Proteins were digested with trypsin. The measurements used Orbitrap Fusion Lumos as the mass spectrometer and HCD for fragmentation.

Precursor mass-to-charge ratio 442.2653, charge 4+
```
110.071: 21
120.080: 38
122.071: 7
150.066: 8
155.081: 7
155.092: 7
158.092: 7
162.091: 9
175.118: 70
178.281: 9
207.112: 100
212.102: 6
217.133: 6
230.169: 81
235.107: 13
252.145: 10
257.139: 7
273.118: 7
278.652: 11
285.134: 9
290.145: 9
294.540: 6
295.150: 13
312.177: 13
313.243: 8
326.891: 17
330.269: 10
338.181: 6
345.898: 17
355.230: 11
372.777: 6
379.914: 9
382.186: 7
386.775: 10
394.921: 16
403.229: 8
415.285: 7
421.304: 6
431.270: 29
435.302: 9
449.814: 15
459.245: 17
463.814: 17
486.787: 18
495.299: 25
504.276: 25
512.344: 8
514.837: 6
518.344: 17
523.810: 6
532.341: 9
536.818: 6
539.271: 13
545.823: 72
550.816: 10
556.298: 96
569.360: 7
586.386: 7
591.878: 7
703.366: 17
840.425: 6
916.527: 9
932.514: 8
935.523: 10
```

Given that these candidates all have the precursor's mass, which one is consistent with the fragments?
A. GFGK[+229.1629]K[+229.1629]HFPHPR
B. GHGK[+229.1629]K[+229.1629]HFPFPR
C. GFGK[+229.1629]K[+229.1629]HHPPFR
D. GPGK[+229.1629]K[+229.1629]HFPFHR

D, peptide GPGK[+229.1629]K[+229.1629]HFPFHR. b and y ions matched to peaks: 1 for A, 1 for B, 1 for C and 13 for D.

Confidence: 99%
Peaks accounted for:
y1 175.12
y2 312.18
y3 459.25
y4 556.30
y4++ 278.65
y5 703.37
y6 840.43
b2 155.08
b3 212.10
b4 569.36
b5++ 463.81
b6++ 532.34
b6+++ 355.23
y1-NH3 158.09
y2-NH3 295.15
y4-NH3 539.27
int. HFP 382.19
Imm-H 110.07
Imm-F 120.08
intact tag 230.17